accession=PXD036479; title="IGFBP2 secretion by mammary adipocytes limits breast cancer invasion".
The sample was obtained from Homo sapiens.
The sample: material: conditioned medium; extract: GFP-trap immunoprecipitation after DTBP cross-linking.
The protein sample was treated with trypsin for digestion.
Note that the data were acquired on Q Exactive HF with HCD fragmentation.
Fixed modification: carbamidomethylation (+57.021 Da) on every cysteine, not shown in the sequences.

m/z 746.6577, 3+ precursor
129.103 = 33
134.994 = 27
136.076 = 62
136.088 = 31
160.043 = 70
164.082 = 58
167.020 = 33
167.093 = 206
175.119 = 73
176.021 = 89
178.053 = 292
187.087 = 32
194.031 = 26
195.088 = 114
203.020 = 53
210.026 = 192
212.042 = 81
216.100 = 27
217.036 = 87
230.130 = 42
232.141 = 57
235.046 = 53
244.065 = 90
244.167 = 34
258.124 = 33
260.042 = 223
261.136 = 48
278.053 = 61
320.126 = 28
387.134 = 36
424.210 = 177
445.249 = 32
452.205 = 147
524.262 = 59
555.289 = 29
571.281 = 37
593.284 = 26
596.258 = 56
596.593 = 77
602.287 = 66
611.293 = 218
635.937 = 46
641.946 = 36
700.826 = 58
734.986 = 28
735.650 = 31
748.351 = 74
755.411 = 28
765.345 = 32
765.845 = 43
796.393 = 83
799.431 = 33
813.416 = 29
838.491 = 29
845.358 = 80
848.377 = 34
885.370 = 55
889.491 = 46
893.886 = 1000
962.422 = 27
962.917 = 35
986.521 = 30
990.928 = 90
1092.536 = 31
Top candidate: AWGHPCEMCPAQPQPCRR 0.99
Elemental formula: C92H140N32O26S4; Calculated mass: 2236.9499 Da; Error: +0.6 ppm; Explained intensity: 42%; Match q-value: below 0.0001; Observed mass: 2236.951 Da
Interpreted peaks:
129.103 = 33 <unknown>
134.994 = 27 <unknown>
136.076 = 62 <unknown>
136.088 = 31 <unknown>
160.043 = 70 <unknown>
164.082 = 58 <unknown>
167.020 = 33 <unknown>
167.093 = 206 <unknown>
175.119 = 73 <y1>
176.021 = 89 <unknown>
178.053 = 292 <unknown>
187.087 = 32 <unknown>
194.031 = 26 <unknown>
195.088 = 114 <unknown>
203.020 = 53 <unknown>
210.026 = 192 <unknown>
212.042 = 81 <unknown>
216.100 = 27 <unknown>
217.036 = 87 <unknown>
230.130 = 42 <a2>
232.141 = 57 <unknown>
235.046 = 53 <unknown>
244.065 = 90 <unknown>
244.167 = 34 <unknown>
258.124 = 33 <b2>
260.042 = 223 <unknown>
261.136 = 48 <unknown>
278.053 = 61 <unknown>
320.126 = 28 <unknown>
387.134 = 36 <PCE internal>
424.210 = 177 <a4>
445.249 = 32 <unknown>
452.205 = 147 <b4>
524.262 = 59 <unknown>
555.289 = 29 <y9++>
571.281 = 37 <y4-NH3>
593.284 = 26 <unknown>
596.258 = 56 <unknown>
596.593 = 77 <unknown>
602.287 = 66 <unknown>
611.293 = 218 <unknown>
635.937 = 46 <unknown>
641.946 = 36 <y15+++>
700.826 = 58 <y11++>
734.986 = 28 <unknown>
735.650 = 31 <unknown>
748.351 = 74 <unknown>
755.411 = 28 <unknown>
765.345 = 32 <y12++>
765.845 = 43 <y12++ isotope>
796.393 = 83 <y6-NH3>
799.431 = 33 <unknown>
813.416 = 29 <y6>
838.491 = 29 <unknown>
845.358 = 80 <y13++>
848.377 = 34 <unknown>
885.370 = 55 <y14-NH3++>
889.491 = 46 <unknown>
893.886 = 1000 <y14++>
962.422 = 27 <y15++>
962.917 = 35 <y15++ isotope>
986.521 = 30 <unknown>
990.928 = 90 <y16++>
1092.536 = 31 <y9-NH3>